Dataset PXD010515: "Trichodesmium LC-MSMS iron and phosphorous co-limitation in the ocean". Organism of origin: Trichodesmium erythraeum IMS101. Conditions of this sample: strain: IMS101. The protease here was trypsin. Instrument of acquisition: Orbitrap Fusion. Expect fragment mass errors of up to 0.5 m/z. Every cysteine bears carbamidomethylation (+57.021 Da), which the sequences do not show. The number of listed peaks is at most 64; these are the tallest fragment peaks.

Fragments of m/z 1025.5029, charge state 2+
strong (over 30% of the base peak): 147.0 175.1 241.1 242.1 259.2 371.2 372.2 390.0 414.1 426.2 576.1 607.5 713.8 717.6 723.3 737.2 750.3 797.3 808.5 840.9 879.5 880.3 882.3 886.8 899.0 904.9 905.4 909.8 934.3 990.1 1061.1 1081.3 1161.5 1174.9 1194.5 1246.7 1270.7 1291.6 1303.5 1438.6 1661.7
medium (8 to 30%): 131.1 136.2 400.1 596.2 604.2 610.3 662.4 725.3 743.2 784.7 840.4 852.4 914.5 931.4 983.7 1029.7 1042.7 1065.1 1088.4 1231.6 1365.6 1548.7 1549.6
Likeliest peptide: IQELQEDVERYEEELK 0.90
Modified residues: none
Calculated mass: 2048.9902 Da
Explained intensity: 22%
Cleavages seen: 6 of 15
Source protein: Lipopolysaccharide assembly protein A domain-containing protein (Tery_1146, Q116R6)
Protein's organism: Trichodesmium erythraeum
Order taken from the database: I1-Q2, L4-Q5, E6-D7, V8-E13, E14-L15
Peak labels: 147.0 -> y1 +K; 1194.5 -> y9; 1438.6 -> y11 +ED; 840.9 -> y13++ +LQ; 905.4 -> y14++ +E; 242.1 -> b2 +IQ; 371.2 -> b3 +E; 1661.7 -> b13; 1548.7 -> y12-H2O; 723.3 -> b6-H2O; 136.2 -> immonium Y; 1549.6 -> y12-H2O 13C